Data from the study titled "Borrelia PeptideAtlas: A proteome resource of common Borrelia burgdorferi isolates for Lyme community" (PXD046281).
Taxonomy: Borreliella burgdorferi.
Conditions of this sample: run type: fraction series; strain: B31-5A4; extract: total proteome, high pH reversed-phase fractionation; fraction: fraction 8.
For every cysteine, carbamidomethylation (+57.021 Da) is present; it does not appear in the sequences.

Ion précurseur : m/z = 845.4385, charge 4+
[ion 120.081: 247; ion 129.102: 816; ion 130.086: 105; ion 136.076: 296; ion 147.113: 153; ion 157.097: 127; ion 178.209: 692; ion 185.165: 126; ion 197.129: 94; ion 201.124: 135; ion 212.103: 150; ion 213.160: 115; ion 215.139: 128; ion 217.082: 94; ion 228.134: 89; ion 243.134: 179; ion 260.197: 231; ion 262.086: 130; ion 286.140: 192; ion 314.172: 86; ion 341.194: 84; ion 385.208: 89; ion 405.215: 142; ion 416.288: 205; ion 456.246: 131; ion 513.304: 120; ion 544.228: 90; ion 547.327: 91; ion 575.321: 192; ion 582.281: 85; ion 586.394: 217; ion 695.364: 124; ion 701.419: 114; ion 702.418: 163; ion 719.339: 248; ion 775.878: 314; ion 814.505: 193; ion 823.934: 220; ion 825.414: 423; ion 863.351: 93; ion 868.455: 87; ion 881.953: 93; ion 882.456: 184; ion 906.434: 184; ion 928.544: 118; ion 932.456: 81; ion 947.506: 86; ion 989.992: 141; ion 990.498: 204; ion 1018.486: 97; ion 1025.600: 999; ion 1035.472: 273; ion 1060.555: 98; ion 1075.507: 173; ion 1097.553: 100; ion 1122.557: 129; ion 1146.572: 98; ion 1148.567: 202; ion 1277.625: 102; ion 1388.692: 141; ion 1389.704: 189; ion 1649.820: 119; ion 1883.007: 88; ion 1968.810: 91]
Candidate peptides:
- FKEAVGQGDKDFDLVITDINM(ox)PNLDGIGVIK as its M+1 isotope	0.85
- another sequence or form	0.15
Mods: oxidation on M21 | Molecular formula: C150H241N37O49S | Stretches of unproven order: F1-E3, A4-V5, G6-D9, D11-D13, T17-D18, I19-M21, G26-I27, G28-V29
Matched peaks: 1025.600 (y10), 129.102 (y1-H2O), 825.414 (b15++), 775.878 (b14++), 719.339 (b13++), 120.081 (immonium F), 260.197 (y2), 586.394 (y6), 416.288 (y4), 990.498 (b18++ 13C), 814.505 (y8), 575.321 (b5), 286.140 (internal LDG), 882.456 (b16++ 13C), 702.418 (y7 13C), 147.113 (y1), 212.103 (internal PN), 405.215 (b3), 989.992 (b18++), 262.086 (internal NM(ox)), 215.139 (internal IT), 157.097 (internal VG), 185.165 (internal LV-CO), 513.304 (y10++), 1649.820 (b15), 928.544 (y9), 213.160 (internal LV), 701.419 (y7), 130.086 (y1-NH3), 1060.555 (b10), 217.082 (internal TD), 197.129 (internal IT-H2O), 881.953 (b16++), 547.327 (a5), 228.134 (internal IN), 932.456 (b9)